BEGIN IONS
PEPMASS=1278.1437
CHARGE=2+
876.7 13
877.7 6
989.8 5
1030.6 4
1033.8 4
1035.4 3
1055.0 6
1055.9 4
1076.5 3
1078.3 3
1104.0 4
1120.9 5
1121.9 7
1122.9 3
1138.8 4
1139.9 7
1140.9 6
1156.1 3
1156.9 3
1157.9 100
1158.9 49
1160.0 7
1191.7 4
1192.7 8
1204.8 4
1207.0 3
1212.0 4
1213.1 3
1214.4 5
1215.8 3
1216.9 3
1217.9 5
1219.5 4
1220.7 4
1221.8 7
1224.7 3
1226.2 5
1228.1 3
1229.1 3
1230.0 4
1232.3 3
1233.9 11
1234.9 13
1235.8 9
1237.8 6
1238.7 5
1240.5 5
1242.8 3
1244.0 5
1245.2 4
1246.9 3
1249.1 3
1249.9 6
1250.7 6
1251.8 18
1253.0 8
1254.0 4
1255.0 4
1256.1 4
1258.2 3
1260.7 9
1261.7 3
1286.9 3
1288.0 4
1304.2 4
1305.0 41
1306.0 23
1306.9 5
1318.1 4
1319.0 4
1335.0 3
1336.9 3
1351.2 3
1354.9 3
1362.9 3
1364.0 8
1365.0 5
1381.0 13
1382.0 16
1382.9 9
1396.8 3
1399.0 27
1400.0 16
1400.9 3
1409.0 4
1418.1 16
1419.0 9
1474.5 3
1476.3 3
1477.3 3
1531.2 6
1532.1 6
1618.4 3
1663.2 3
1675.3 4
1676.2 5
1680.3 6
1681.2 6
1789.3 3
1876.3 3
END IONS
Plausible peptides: {"LYQM(ox)QSNGSLLFPAINVNDSVTK": 0.99}
Mods: oxidation on M4 | Elemental formula: C112H179N29O37S | Theoretical neutral mass: 2554.2737 Da | Precursor error: -0.3 ppm | Bond coverage: 5 of 22 | From protein: Adenosylhomocysteinase (SELMODRAFT_158886, D8SW83) | Taxon: Selaginella moellendorffii | Measured neutral mass: 2554.273 Da
Ions assigned: y11 at 1157.9 | y11 13C at 1158.9 | y12 at 1305.0 | b12 at 1399.0 | y12 13C at 1306.0 | b11 at 1251.8 | b12-17 at 1382.0 | y13 at 1418.1 | y8 at 876.7 | b11-17 at 1234.9 | b12-18 at 1381.0 | b11-18 at 1233.9 | y13 13C at 1419.0 | b12-17 13C at 1382.9 | b11-17 13C at 1235.8 | b11 13C at 1253.0 | y11-18 at 1139.9 | y8 13C at 877.7 | y9 at 989.8 | b10 at 1138.8 | y12-18 at 1286.9

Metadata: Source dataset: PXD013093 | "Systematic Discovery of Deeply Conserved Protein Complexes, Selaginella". This one is from Selaginella moellendorffii. Experimental condition: run type: fraction series; material: green tissue; extract: native protein extract, size exclusion chromatography; fraction: SEC fraction 26. Enzymatic digestion was performed using trypsin. MS instrument: Orbitrap Fusion Lumos. MS2 resolution: low (0.5 m/z tolerance).